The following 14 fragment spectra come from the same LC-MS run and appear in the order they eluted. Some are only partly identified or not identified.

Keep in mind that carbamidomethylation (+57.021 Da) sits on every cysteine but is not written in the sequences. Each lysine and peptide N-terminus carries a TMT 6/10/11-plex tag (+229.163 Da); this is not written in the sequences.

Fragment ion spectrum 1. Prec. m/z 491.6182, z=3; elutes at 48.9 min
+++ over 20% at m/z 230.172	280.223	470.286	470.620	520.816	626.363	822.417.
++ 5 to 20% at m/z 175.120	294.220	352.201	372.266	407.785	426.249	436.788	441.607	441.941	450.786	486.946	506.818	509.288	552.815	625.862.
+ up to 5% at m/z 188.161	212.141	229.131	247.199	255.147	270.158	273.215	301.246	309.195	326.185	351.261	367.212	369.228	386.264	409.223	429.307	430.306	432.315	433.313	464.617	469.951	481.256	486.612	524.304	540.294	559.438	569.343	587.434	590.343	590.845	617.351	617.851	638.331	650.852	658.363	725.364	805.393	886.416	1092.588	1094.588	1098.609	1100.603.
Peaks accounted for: y1 = 175.120 | tag ion = 230.172 | y2-NH3 = 255.147 | b1++ = 294.220 | y3-NH3 = 352.201 | y3 = 369.228 | b3++ = 386.264 | y4-NH3 = 409.223 | y4 = 426.249 | b4++ = 450.786 | prec-CH4SO+++ = 470.286 | prec-CH4SO+++ M+1 = 470.620 | y5-CH4SO = 509.288 | b5++ = 524.304 | b6++ = 552.815 | a1 = 559.438 | b1 = 587.434 | y6-CH4SO = 638.331 | y7-CH4SO = 725.364 | y8-CH4SO = 822.417 | y8 = 886.416
Sequence: KPSEM(+15.99)GPPR
Confidence: 90%

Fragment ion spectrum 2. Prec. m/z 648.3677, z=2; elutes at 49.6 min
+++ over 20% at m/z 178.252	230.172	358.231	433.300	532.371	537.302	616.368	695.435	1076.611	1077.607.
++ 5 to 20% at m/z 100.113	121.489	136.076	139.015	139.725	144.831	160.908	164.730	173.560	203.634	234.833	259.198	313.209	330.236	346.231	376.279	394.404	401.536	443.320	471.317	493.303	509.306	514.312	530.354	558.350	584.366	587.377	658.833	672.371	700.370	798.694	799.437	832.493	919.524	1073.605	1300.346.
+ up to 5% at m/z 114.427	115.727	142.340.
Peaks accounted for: imm(Y) = 136.076 | tag ion = 230.172 | y1 = 376.279 | y2 = 433.300 | y3 = 532.371 | b3-CH4SO = 537.302 | prec-CH4SO++ = 616.368 | y4 = 695.435 | b4-CH4SO = 700.370 | b5-CH4SO = 799.437 | y5 = 832.493 | y6 = 919.524
Sequence: M(+15.99)SHYVGK
Confidence: 90%

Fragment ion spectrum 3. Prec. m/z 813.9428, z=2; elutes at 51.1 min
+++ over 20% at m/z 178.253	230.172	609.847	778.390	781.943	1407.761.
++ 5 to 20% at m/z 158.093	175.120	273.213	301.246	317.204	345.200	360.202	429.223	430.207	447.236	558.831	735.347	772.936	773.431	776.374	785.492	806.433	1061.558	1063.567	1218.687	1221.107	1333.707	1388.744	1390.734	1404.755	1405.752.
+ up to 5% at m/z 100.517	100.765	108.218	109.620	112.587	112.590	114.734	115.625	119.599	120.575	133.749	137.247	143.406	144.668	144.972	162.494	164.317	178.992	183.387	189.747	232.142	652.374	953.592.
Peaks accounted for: y1-NH3 = 158.093 | y1 = 175.120 | tag ion = 230.172 | y2 = 232.142 | a1 = 317.204 | b1 = 345.200 | y4 = 360.202 | y5-H2O = 429.223 | y5-NH3 = 430.207 | y5 = 447.236 | y8 = 778.390 | prec-CH4SO++ = 781.943 | b3-CH4SO = 785.492 | b5-CH4SO = 953.592 | y10-CH4SO = 1218.687
Sequence: DM(+15.99)KPAYSGAGR
Confidence: 99%

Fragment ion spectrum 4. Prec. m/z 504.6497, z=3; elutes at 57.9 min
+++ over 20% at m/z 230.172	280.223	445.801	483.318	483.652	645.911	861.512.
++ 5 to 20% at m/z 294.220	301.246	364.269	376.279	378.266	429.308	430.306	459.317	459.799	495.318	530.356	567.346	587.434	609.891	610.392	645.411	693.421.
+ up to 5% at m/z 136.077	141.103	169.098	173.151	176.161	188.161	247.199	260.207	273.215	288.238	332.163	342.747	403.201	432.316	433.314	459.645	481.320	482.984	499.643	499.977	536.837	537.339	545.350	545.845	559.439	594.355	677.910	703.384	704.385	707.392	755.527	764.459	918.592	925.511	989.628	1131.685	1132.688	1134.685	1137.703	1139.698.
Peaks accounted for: imm(Y) = 136.077 | tag ion = 230.172 | b1++ = 294.220 | b2++ = 342.747 | y1 = 376.279 | b3++ = 378.266 | y2-CH4SO = 459.317 | b4++ = 459.799 | prec-CH4SO+++ = 483.318 | b5++ = 495.318 | y3-CH4SO = 530.356 | a1 = 559.439 | b1 = 587.434 | y3 = 594.355 | y4-CH4SO = 693.421 | b3 = 755.527 | y5-CH4SO = 764.459 | y6-CH4SO = 861.512 | b4 = 918.592 | y6 = 925.511 | b5 = 989.628
Sequence: KPAYAM(+15.99)K
Confidence: 90%

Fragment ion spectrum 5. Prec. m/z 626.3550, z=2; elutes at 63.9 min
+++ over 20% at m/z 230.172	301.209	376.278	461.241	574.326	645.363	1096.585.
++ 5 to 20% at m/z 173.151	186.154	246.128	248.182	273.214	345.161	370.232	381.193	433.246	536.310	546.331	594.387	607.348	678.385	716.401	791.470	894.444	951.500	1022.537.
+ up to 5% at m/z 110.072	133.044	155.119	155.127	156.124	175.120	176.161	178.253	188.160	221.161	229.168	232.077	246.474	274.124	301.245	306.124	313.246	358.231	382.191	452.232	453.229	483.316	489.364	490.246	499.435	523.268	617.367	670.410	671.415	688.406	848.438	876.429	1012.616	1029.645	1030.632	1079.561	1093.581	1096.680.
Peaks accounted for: imm(C(cam)) = 133.044 | tag ion = 230.172 | int. AC = 232.077 | int. CL-CO = 246.128 | a1 = 273.214 | int. CL = 274.124 | b1 = 301.209 | int. CLA = 345.161 | y1 = 376.278 | a2 = 433.246 | b2 = 461.241 | y2 = 536.310 | a3 = 546.331 | b3 = 574.326 | y3 = 607.348 | a4 = 617.367 | b4 = 645.363 | y4 = 678.385 | a5 = 688.406 | b5 = 716.401 | y5 = 791.470 | a6 = 848.438 | b6 = 876.429 | y6 = 951.500
Sequence: ACLAACK
Confidence: 99%

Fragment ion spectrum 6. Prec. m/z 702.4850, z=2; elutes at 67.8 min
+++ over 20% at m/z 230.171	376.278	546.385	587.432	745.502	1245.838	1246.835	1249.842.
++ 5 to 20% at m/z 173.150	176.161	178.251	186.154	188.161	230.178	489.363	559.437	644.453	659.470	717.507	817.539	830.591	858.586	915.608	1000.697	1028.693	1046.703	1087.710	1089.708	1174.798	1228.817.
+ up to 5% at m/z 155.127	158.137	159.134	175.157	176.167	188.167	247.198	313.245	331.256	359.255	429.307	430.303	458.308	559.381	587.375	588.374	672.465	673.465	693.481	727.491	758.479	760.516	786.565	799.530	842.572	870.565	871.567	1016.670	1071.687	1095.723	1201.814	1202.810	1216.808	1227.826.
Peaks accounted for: tag ion = 230.171 | y1-NH3 = 359.255 | y1 = 376.278 | b5++ = 458.308 | y2 = 489.363 | y3 = 546.385 | a1 = 559.437 | b1 = 587.432 | b2 = 644.453 | y4 = 659.470 | prec-H2O++ = 693.481 | a3 = 717.507 | b3-H2O = 727.491 | b3 = 745.502 | y5 = 760.516 | y6-H2O = 799.530 | y6 = 817.539 | a4 = 830.591 | b4 = 858.586 | b5 = 915.608 | a6 = 1000.697 | b6 = 1028.693
Sequence: KGTIGLK
Confidence: 99%

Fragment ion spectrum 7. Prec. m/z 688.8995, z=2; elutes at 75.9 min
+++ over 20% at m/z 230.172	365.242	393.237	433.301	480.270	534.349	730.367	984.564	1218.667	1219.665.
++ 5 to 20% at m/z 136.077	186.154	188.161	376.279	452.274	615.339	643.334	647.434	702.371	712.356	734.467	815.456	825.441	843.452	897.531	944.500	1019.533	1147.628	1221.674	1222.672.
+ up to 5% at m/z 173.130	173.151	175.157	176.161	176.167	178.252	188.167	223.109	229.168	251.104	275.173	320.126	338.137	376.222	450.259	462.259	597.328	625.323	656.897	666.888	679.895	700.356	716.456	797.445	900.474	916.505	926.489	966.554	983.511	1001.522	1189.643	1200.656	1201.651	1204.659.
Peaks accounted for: imm(Y) = 136.077 | int. SY-CO = 223.109 | tag ion = 230.172 | int. SY = 251.104 | int. SYS-H2O = 320.126 | int. SYS = 338.137 | a1 = 365.242 | y1 = 376.279 | b1 = 393.237 | y2 = 433.301 | a2 = 452.274 | b2-H2O = 462.259 | b2 = 480.270 | y3 = 534.349 | a3 = 615.339 | b3-H2O = 625.323 | b3 = 643.334 | y4 = 647.434 | prec-H2O++ = 679.895 | a4 = 702.371 | b4-H2O = 712.356 | y5-H2O = 716.456 | b4 = 730.367 | y5 = 734.467 | a5 = 815.456 | b5-H2O = 825.441 | b5 = 843.452 | y6 = 897.531 | a6 = 916.505 | b6-H2O = 926.489 | b6 = 944.500 | y7-H2O = 966.554 | b7-H2O = 983.511 | y7 = 984.564 | b7 = 1001.522
Sequence: YSYSLTGK
Confidence: 99%

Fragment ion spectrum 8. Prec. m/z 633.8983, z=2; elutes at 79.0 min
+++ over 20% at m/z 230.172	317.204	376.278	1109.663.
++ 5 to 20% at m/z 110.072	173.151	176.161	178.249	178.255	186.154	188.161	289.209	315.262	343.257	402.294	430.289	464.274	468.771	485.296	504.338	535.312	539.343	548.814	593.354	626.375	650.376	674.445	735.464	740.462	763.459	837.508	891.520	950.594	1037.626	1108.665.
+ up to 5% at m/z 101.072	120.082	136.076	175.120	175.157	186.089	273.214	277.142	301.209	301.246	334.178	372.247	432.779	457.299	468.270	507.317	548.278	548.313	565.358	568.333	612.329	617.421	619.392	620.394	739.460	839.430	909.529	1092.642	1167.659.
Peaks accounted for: imm(F) = 120.082 | tag ion = 230.172 | a1 = 315.262 | b1 = 343.257 | y1 = 376.278 | a2 = 402.294 | b2 = 430.289 | y5 = 837.508 | b6 = 891.520
Sequence: LSNSLFK
Confidence: 45%
Next best: anything else (55%)
Another precursor seems to contribute: SPAM(+15.99)QTGQLISYK (3+), giving b3 = 485.296 | y2 = 539.343 | y3 = 626.375 | y4 = 739.460 | y7 = 1037.626

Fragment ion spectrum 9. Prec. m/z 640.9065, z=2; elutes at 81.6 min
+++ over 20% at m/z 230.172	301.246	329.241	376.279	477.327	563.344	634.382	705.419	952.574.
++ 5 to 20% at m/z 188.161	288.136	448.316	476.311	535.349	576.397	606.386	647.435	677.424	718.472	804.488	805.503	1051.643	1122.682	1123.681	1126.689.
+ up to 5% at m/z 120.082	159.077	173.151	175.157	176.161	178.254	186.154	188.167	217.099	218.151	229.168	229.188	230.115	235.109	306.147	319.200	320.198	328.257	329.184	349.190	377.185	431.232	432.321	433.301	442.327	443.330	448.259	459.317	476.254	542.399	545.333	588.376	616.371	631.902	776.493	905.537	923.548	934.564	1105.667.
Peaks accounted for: imm(F) = 120.082 | int. SA = 159.077 | int. FS-H2O = 217.099 | int. SAA = 230.115 | tag ion = 230.172 | int. FS = 235.109 | int. FSA-H2O = 288.136 | a1 = 301.246 | int. FSA = 306.147 | int. SAAV = 329.184 | b1 = 329.241 | y1 = 376.279 | int. FSAA = 377.185 | a2 = 448.316 | y2-H2O = 459.317 | b2 = 476.311 | y2 = 477.327 | a3 = 535.349 | b3-H2O = 545.333 | b3 = 563.344 | y3 = 576.397 | a4 = 606.386 | b4-H2O = 616.371 | prec-H2O++ = 631.902 | b4 = 634.382 | y4 = 647.435 | a5 = 677.424 | b5 = 705.419 | y5 = 718.472 | a6 = 776.493 | b6 = 804.488 | y6 = 805.503 | b7 = 905.537 | y7-H2O = 934.564 | y7 = 952.574
Sequence: VFSAAVTK
Confidence: 99%

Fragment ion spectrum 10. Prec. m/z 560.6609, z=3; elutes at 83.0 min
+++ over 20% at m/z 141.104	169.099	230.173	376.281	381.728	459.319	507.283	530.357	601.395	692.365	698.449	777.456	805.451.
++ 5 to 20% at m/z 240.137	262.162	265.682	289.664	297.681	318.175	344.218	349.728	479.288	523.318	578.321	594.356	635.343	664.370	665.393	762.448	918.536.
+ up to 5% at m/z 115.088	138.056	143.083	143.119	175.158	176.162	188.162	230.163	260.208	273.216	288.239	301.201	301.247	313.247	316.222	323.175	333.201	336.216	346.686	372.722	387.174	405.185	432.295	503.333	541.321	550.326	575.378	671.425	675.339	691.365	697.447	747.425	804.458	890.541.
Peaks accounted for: int. AA-CO = 115.088 | int. PA-CO = 141.104 | int. AA = 143.083 | int. PA = 169.099 | y2-CH4SO++ = 230.163 | tag ion = 230.173 | int. PAA = 240.137 | y2++ = 262.162 | y3-CH4SO++ = 265.682 | y3++ = 297.681 | y4-CH4SO++ = 301.201 | a1 = 316.222 | y4++ = 333.201 | b1 = 344.218 | y5-CH4SO++ = 349.728 | y1 = 376.281 | y5++ = 381.728 | int. PAAM(+15.99) = 387.174 | y2-CH4SO = 459.319 | a2 = 479.288 | b2 = 507.283 | y2 = 523.318 | y3-CH4SO = 530.357 | a3 = 550.326 | b3 = 578.321 | y3 = 594.356 | y4-CH4SO = 601.395 | b4 = 635.343 | a5 = 664.370 | y4 = 665.393 | b5-NH3 = 675.339 | b5 = 692.365 | y5-CH4SO = 698.449 | y5 = 762.448 | a6 = 777.456 | b6 = 805.451 | a7 = 890.541 | b7 = 918.536
Sequence: NYAGGIIPAAM(+15.99)K
Confidence: 99%

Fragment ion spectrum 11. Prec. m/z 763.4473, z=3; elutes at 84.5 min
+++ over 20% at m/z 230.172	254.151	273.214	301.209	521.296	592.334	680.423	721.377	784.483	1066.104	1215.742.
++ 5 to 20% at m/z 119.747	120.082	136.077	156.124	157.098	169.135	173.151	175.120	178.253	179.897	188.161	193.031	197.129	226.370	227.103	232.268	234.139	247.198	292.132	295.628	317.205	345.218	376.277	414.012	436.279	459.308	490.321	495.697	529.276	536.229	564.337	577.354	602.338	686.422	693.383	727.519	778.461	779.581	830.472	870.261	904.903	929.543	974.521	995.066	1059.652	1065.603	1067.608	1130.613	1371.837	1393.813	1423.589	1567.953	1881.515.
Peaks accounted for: imm(Y) = 136.077 | int. VG = 157.098 | int. PV-CO = 169.135 | int. PV = 197.129 | int. EP = 227.103 | tag ion = 230.172 | int. PVG = 254.151 | a1 = 273.214 | int. YGA = 292.132 | b1 = 301.209 | y1 = 376.277 | a2 = 436.279 | y3 = 490.321 | b3 = 521.296 | a4 = 564.337 | y4 = 577.354 | b4 = 592.334 | y12++ = 686.422 | a5 = 693.383 | b5 = 721.377 | y14++ = 784.483 | y6-NH3 = 830.472 | y7-NH3 = 929.543 | b8 = 974.521 | y8 = 1059.652 | b10 = 1130.613 | y10 = 1215.742 | y12 = 1371.837 | y14 = 1567.953
Sequence: AYGAEPVGVGVLVNRSGGK
Confidence: 99%

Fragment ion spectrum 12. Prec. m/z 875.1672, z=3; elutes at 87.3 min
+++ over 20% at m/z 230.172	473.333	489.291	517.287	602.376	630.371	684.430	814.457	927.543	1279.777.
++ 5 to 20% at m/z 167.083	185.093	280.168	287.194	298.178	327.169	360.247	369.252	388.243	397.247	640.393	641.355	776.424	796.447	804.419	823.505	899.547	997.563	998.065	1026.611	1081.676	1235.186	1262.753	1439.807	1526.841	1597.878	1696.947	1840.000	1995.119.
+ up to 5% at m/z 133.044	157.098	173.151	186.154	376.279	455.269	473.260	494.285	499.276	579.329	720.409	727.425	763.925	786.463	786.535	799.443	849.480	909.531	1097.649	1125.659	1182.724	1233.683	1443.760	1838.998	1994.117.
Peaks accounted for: imm(C(cam)) = 133.044 | int. PS-CO = 157.098 | int. PS-H2O = 167.083 | int. PS = 185.093 | tag ion = 230.172 | int. IPS-H2O = 280.168 | b1 = 287.194 | int. IPS = 298.178 | int. PTGA = 327.169 | a2 = 360.247 | y1 = 376.279 | b2 = 388.243 | int. PSLV = 397.247 | y2 = 473.333 | a3 = 489.291 | b3-H2O = 499.276 | b3 = 517.287 | a4 = 602.376 | b4 = 630.371 | y10++ = 640.393 | y4 = 684.430 | y11++ = 720.409 | b5 = 727.425 | y12++ = 763.925 | a6 = 786.463 | b6-H2O = 796.447 | y13++ = 799.443 | b6 = 814.457 | y5-NH3 = 823.505 | a7 = 899.547 | b7-H2O = 909.531 | b7 = 927.543 | y17++ = 997.563 | y17++ M+1 = 998.065 | b8 = 1026.611 | y8 = 1081.676 | b9 = 1097.649 | y9 = 1182.724 | y10-NH3 = 1262.753 | y10 = 1279.777 | y11 = 1439.807 | y12 = 1526.841 | y13 = 1597.878 | y14 = 1696.947 | y17 = 1994.117 | y17 M+1 = 1995.119
Sequence: GTEIPSLVASCPTGAIRPNPK
Confidence: 99%

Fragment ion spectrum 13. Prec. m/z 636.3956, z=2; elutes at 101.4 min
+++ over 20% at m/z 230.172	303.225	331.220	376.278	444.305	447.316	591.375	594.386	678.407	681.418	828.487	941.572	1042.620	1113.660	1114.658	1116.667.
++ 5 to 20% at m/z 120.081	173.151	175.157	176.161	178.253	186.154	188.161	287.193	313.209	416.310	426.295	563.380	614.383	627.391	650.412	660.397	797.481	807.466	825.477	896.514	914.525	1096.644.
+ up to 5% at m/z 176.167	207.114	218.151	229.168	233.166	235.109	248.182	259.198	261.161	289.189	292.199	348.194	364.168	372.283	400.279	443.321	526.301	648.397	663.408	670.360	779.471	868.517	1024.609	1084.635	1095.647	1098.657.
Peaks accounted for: imm(F) = 120.081 | int. FS-CO = 207.114 | tag ion = 230.172 | int. LF-CO = 233.166 | int. FS = 235.109 | int. LF = 261.161 | a1 = 303.225 | b1 = 331.220 | int. LFS = 348.194 | y1 = 376.278 | a2 = 416.310 | b2-H2O = 426.295 | b2 = 444.305 | y2 = 447.316 | a3 = 563.380 | b3 = 591.375 | y3 = 594.386 | prec-H2O++ = 627.391 | a4 = 650.412 | b4-H2O = 660.397 | y4-H2O = 663.408 | b4 = 678.407 | y4 = 681.418 | a5 = 797.481 | b5-H2O = 807.466 | b5 = 825.477 | y5 = 828.487 | a6 = 868.517 | b6 = 896.514 | y6 = 941.572
Sequence: TLFSFAK
Confidence: 99%

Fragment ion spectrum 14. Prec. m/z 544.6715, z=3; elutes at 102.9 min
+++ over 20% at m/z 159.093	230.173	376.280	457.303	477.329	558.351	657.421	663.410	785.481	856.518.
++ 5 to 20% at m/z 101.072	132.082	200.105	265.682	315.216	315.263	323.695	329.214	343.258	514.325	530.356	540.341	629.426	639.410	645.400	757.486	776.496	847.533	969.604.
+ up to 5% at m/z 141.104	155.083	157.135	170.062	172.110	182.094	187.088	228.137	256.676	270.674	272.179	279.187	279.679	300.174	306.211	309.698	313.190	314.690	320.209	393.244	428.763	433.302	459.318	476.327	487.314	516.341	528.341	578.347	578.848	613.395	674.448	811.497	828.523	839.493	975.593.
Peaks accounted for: imm(Q) = 101.072 | imm(W) = 159.093 | int. QA-CO = 172.110 | int. QA = 200.105 | int. VQ = 228.137 | tag ion = 230.173 | int. LW-CO = 272.179 | int. LW = 300.174 | int. QAL = 313.190 | a1 = 315.263 | y3-NH3++ = 323.695 | b1 = 343.258 | y1 = 376.280 | b2 = 457.303 | y2-H2O = 459.318 | y2 = 477.329 | a3 = 530.356 | b3-H2O = 540.341 | b3 = 558.351 | a4 = 629.426 | b4-H2O = 639.410 | y3-H2O = 645.400 | b4 = 657.421 | y3 = 663.410 | a5 = 757.486 | y4 = 776.496 | b5 = 785.481 | a6 = 828.523 | b6-NH3 = 839.493 | y5 = 847.533 | b6 = 856.518 | b7 = 969.604 | y6 = 975.593
Sequence: INTVQALWTK
Confidence: 99%

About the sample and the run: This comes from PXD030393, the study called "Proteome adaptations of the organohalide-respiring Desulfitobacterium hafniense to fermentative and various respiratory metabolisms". The sample was taken from Desulfitobacterium hafniense DCB-2. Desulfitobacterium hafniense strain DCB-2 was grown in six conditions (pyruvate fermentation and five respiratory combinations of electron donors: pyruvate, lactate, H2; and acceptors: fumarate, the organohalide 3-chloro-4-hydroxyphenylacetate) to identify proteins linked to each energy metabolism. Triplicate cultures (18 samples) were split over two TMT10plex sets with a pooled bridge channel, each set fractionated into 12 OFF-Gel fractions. Conditions of this sample: strain: DCB-2; material: cells; extract: OFF-Gel peptide fraction; fraction: 12. Enzyme used for proteolysis: trypsin. The fragmentation method was HCD, and the measurements were made on Orbitrap Fusion Lumos.